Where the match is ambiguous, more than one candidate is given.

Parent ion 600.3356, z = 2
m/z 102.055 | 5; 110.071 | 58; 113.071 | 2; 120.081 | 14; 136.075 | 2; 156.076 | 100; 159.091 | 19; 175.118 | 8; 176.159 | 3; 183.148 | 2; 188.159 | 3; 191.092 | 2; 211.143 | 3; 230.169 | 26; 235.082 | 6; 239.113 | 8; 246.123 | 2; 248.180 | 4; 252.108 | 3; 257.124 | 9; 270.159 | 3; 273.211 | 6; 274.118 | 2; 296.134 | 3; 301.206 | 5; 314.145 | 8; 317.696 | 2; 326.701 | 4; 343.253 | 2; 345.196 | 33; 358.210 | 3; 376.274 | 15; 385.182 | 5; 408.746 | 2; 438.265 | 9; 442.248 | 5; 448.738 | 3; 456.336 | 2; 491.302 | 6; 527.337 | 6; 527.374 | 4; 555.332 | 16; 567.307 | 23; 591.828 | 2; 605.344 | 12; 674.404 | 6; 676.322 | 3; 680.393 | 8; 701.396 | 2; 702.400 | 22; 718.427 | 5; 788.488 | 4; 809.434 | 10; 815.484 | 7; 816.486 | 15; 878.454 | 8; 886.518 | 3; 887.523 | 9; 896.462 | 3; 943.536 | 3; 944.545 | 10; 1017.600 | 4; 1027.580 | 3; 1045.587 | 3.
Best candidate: (tmt)-DPLFLAGTH [99%]
Elemental formula: C53[13C]4H87N12[15N]O15; Calculated monoisotopic mass: 1198.6549 Da; Mass error: +1.4 ppm; Explained intensity: 58%; Backbone bonds with an ion: 8 of 8; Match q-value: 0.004; Protein: Cation-transporting P-type ATPase N-terminal domain-containing protein (NEMVEDRAFT_v1g166011, A7S3I0); Taxon: Nematostella vectensis; Specificity: one end was not made by the enzyme
Annotation: H immonium (110.071), F immonium (120.081), y1 (156.076), PL-CO internal (183.148), PL internal (211.143), tag ion (230.169), y2-H2O (239.113), y2 (257.124), y3-H2O (296.134), y3 (314.145), b1 (345.196), PLF internal (358.210), y4 (385.182), b2 (442.248), a3 (527.337), b3 (555.332), a4 (674.404), b4 (702.400), b5 (815.484), b6 (886.518), b7 (943.536)

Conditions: The biological material was derived from Nematostella vectensis. The sample: material: decellularized mesoglea (extracellular matrix). Proteins were cut into peptides with trypsin. Recorded on Q Exactive.